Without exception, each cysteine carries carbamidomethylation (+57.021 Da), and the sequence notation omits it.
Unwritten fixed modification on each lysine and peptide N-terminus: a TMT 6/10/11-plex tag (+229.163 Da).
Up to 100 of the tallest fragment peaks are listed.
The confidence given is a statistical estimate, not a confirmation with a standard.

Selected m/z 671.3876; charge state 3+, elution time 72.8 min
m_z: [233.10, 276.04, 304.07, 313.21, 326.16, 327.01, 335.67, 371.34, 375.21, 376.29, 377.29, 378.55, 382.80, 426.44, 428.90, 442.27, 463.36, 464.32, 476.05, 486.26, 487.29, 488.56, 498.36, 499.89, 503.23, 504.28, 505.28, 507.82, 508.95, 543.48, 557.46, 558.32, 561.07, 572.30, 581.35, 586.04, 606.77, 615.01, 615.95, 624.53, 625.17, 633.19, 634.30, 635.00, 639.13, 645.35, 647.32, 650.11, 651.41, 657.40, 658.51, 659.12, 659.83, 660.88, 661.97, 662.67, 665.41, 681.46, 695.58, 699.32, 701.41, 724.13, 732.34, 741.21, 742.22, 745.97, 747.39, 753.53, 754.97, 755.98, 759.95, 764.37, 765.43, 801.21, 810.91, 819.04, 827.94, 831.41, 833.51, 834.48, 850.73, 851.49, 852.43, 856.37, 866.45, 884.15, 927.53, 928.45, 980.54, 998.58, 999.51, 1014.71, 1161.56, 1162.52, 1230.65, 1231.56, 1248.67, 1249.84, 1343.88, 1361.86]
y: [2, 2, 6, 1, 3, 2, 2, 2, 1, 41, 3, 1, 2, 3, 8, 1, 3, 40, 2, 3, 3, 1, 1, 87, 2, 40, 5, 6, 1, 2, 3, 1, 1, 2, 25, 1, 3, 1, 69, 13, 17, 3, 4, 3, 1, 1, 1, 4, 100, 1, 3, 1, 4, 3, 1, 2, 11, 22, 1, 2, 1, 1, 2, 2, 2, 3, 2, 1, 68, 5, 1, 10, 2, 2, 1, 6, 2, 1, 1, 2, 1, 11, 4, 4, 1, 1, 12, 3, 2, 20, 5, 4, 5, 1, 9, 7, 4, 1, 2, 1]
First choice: VDIIADAAYSIFQK
How sure: confident, 99%
Modified residues: only the fixed ones | Calculated monoisotopic mass: 2011.1396 Da | Mass error: +0.7 ppm | Protein match: Hydroxysteroid dehydrogenase-like protein 2 (HSDL2, Q6YN16) | Taxon: Homo sapiens | Observed mass: 2011.141 Da | Stretches of unproven order: V1-I3, I4-D6
Identified fragments: y(3) 2+ = 326.16, y(1) = 376.29, y(1) isotope = 377.29, b(7) 2+ = 464.32, y(2)-H2O = 486.26, y(2)-NH3 = 487.29, b(8) 2+ = 499.89, y(2) = 504.28, y(2) isotope = 505.28, y(6) 2+ = 507.82, y(7) 2+ = 543.48, b(3) = 557.46, b(3) isotope = 558.32, b(9) 2+ = 581.35, b(10)-H2O 2+ = 615.95, b(10) 2+ = 625.17, y(3)-NH3 = 634.30, y(3) = 651.41, precursor-H2O 3+ = 665.41, b(11) 2+ = 681.46, b(12)-H2O 2+ = 745.97, b(12) 2+ = 754.97, y(4) = 764.37, y(4) isotope = 765.43, b(13) 2+ = 819.04, y(5) = 851.49, y(5) isotope = 852.43, b(6) = 856.37, b(7) = 927.53, b(7) isotope = 928.45, b(8) = 998.58, b(8) isotope = 999.51, y(6) = 1014.71, b(9) = 1161.56, b(9) isotope = 1162.52, b(10)-H2O = 1230.65, b(10)-H2O isotope = 1231.56, b(10) = 1248.67, b(10) isotope = 1249.84

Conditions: Material from Homo sapiens was analysed. Experimental condition: material: cell line lysate. Digestion: trypsin. MS2 spectra: CID, acquired on Orbitrap Fusion. Fragment tolerance: 0.5 m/z.